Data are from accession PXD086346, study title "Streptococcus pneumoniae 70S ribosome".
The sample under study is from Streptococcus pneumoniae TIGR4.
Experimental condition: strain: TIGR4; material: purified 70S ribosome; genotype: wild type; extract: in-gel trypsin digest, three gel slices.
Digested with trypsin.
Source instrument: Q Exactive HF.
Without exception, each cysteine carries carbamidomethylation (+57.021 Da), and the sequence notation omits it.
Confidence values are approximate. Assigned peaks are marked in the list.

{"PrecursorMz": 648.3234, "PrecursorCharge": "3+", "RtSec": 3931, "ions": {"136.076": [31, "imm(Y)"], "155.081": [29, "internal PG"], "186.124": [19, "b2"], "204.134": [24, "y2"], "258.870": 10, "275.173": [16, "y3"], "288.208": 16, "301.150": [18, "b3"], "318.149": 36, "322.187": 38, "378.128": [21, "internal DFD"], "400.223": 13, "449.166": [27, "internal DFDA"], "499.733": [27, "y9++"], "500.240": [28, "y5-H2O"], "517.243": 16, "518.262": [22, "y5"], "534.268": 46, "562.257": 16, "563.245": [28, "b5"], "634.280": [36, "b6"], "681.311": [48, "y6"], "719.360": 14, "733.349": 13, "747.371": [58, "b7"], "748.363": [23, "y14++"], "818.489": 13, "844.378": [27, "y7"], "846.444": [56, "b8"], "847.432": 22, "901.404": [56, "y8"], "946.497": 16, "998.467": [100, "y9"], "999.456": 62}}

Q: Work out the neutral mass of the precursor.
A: 1941.948 Da; that is (m/z − 1.00728) times 3.

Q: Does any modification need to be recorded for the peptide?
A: Modifications to report: none.

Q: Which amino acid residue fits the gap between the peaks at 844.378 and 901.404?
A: The gap comes to 57.026. The residue that fits is glycine (G), residue mass 57.021.

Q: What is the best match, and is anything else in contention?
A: GKDFDAIVVPGYYNEAGK, almost certain, 99%

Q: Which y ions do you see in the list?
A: y2, y3, y5, y6, y7, y8, y9 and y14.

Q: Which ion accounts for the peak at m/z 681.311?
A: The m/z 681.311 peak is y6, meaning the last 6 residues (YNEAGK), charge 1+.